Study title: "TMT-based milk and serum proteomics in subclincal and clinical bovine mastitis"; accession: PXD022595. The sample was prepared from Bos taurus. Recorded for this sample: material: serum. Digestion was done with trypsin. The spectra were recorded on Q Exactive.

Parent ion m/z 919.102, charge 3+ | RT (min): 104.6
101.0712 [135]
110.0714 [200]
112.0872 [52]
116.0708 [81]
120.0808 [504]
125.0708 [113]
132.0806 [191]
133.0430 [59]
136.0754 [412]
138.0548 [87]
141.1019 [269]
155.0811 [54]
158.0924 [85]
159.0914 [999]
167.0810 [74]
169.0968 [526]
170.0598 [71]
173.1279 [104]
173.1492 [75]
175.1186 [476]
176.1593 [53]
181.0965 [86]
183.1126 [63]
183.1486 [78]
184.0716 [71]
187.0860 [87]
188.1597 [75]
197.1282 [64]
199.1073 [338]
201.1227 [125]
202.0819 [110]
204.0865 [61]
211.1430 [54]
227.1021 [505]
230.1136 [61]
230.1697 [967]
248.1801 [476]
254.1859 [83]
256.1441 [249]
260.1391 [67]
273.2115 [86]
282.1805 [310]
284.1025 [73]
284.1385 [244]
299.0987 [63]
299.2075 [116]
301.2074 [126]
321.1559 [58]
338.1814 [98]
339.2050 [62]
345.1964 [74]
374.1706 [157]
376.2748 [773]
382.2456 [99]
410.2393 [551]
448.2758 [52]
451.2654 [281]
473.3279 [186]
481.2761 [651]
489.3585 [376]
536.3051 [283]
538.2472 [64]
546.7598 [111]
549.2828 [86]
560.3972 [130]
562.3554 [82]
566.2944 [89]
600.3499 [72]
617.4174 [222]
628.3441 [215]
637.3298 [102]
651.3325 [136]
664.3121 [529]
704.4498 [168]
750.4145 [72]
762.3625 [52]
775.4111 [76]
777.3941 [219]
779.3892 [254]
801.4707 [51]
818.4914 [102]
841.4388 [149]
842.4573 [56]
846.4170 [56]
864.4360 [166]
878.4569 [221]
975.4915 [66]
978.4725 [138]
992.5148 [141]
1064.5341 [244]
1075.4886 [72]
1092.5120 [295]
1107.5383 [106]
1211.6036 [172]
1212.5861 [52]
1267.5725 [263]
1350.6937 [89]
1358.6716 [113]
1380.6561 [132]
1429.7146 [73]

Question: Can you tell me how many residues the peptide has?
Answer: Peptide length = 21 residues.

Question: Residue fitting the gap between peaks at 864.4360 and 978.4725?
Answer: The gap comes to 114.0365. The residue that fits is asparagine (N), residue mass 114.0429.

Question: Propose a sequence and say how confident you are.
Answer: {"(+229.16)-DGFDISNNPWIC(+57.02)DQNLADLYR": "99%"}

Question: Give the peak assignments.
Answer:
| m/z | ion |
|---|---|
| 101.0712 | imm. Q |
| 112.0872 | imm. R-NH3 |
| 120.0808 | imm. F |
| 133.0430 | imm. C(cam) |
| 136.0754 | imm. Y |
| 158.0924 | y1-NH3 |
| 159.0914 | imm. W |
| 175.1186 | y1 |
| 230.1697 | cleaved tag |
| 321.1559 | y2-NH3 |
| 338.1814 | y2 |
| 345.1964 | b1 |
| 451.2654 | y3 |
| 549.2828 | b3 |
| 566.2944 | y4 |
| 637.3298 | y5 |
| 664.3121 | b4 |
| 750.4145 | y6 |
| 777.3941 | b5 |
| 846.4170 | b6-H2O |
| 864.4360 | b6 |
| 975.4915 | y8-NH3 |
| 978.4725 | b7 |
| 992.5148 | y8 |
| 1075.4886 | b8-NH3 |
| 1092.5120 | b8 |
| 1107.5383 | y9 |
| 1267.5725 | y10 |
| 1380.6561 | y11 |

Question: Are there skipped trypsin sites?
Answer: Count: 0.

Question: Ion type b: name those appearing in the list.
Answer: b1, b3, b4, b5, b6, b7 and b8.

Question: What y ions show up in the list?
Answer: y1, y2, y3, y4, y5, y6, y8, y9, y10 and y11.